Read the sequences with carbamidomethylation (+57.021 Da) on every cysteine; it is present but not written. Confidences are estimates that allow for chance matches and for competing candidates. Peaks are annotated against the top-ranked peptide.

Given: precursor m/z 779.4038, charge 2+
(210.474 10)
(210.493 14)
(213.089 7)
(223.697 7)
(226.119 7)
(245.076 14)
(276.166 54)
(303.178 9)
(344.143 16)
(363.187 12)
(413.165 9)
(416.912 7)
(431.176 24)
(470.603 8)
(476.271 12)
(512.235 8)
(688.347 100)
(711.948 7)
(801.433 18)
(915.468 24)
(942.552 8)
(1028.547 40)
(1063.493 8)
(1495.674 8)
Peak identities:
* 363.187 = y3 +SEK
* 476.271 = y4 +L
* 688.347 = y6 +PD
* 801.433 = y7 +I
* 915.468 = y8 +N
* 1028.547 = y9 +L
* 431.176 = b4
* 413.165 = b4-H2O
* 512.235 = b5-H2O
* 245.076 = internal ED
* 344.143 = internal VED
Assignment: SVEDVLNIPDLSEK
Match confidence: 99%
Chemical formula: C67H112N16O26 | Calculated monoisotopic mass: 1556.7934 Da | Precursor error: -0.2 ppm | Matched intensity: 64% | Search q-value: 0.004 | Cleavage: one end was not made by the enzyme

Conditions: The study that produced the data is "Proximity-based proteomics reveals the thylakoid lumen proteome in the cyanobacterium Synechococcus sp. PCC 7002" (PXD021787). Species listed for the study: Synechococcus sp. and Picosynechococcus sp. PCC 7002. Experimental condition: strain: PCC 7002; material: cells; medium: A+ medium, 37 °C, continuous light; treatment: biotin-phenol 2.5 mM 30 min then H2O2 10 mM 1 min (APEX2 labelling); extract: streptavidin enrichment of biotinylated proteins, on-bead trypsin digest. The peptides come from proteins digested with trypsin. Tandem mass spectra were obtained on Q Exactive HF-X. These are deconvoluted peaks, so an ion of higher charge, the precursor included, can appear at its 1+ m/z.